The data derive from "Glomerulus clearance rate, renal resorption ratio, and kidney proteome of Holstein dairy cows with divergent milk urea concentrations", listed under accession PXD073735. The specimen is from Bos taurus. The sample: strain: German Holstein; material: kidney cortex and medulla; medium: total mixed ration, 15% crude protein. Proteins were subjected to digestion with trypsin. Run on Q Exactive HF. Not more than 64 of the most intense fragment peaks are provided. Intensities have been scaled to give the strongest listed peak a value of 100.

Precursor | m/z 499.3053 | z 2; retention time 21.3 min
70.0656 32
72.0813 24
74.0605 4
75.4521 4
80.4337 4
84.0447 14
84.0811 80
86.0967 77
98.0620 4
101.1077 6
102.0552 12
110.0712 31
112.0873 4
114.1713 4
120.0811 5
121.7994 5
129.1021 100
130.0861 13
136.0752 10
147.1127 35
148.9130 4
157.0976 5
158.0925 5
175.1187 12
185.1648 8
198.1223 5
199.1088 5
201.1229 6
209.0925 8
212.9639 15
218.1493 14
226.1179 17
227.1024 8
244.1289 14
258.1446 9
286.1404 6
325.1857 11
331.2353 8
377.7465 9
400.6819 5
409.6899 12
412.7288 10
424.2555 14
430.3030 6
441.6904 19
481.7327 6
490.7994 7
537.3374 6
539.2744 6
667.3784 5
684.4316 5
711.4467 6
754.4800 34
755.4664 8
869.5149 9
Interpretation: KDPNIVIAK, 99%
Mods: none
Formula: C45H80N12O13
Calculated mass: 996.5968 Da
Explained intensity: 68%
Cleavages seen: 6 of 8
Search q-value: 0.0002
Protein's organism: Bos taurus
Residues whose order the peaks leave open: P3-I5
Peak identities: 147.1127 [y1 +K] | 218.1493 [y2 +A] | 331.2353 [y3 +I] | 430.3030 [y4 +V] | 754.4800 [y7 +PNI] | 377.7465 [y7++] | 869.5149 [y8 +D] | 244.1289 [b2 +KD] | 667.3784 [b6] | 129.1021 [y1-H2O] | 130.0861 [y1-NH3] | 201.1229 [y2-NH3] | 226.1179 [b2-H2O] | 227.1024 [b2-NH3] | 325.1857 [b6-H2O++] | 101.1077 [a1] | 490.7994 [parent-NH3++] | 424.2555 [internal-PNIV] | 537.3374 [internal-PNIVI] | 70.0656 [P immonium] | 72.0813 [V immonium] | 84.0811 [K-NH3 immonium] | 86.0967 [L/I immonium]